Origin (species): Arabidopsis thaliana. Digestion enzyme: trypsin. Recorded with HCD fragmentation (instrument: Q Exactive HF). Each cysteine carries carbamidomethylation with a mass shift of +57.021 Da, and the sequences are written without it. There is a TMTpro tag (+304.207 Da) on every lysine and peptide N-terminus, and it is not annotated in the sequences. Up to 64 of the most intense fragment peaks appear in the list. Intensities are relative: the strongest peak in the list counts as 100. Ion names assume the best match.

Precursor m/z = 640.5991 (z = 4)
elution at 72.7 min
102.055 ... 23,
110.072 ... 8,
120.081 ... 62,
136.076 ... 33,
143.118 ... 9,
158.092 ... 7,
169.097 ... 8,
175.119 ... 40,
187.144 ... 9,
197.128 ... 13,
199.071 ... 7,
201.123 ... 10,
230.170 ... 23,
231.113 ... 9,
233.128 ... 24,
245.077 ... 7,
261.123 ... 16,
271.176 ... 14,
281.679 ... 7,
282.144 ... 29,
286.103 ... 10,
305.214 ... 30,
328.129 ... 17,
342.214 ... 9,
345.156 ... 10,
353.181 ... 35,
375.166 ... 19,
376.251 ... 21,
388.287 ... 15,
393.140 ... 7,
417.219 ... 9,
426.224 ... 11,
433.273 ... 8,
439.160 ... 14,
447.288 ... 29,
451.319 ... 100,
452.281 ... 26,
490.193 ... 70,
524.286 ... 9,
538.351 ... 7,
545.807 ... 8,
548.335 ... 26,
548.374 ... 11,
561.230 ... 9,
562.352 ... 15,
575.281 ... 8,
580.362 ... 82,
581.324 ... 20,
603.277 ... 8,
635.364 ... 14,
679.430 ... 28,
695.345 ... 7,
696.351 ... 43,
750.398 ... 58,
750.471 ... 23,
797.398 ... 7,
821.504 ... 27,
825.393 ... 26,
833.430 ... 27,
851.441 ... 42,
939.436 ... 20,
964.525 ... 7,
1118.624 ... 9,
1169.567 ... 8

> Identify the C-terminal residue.
Lysine (K)

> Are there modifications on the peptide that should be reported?
No.

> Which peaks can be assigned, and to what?
451.319	y(1) +K
580.362	y(2) +E
679.430	y(3) +V
750.471	y(4) +A
821.504	y(5) +A
376.251	b(1) +A
447.288	b(2) +A
548.335	b(3) +T
635.364	b(4) +S
750.398	b(5) +D
851.441	b(6) +T
964.525	b(7) +L
562.352	y(2)-H2O
281.679	y(2)-H2O²⁺
833.430	b(6)-H2O
169.097	int(AP)
233.128	int(PY-CO)
261.123	int(PY)
375.166	int(PYN)
393.140	int(YND)
490.193	int(PYND)
603.277	int(PYNDI)
102.055	imm(E)
136.076	imm(Y)
305.214	cleaved tag

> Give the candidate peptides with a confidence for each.
1) AATSDTLTAPYNDIAAVEK: 99%

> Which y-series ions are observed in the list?
y1, y2, y3, y4 and y5.

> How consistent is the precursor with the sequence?
Referenced to the computed m/z of 640.6004, the error is -2.0 ppm.

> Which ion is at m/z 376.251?
m/z 376.251: b(1), the first residue (A), charge 1+.

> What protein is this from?
Glutamate-1-semialdehyde 2,1-aminomutase 2, chloroplastic (GSA2, Q42522), residues 218 to 236; it is shared, with other genes numbering 2.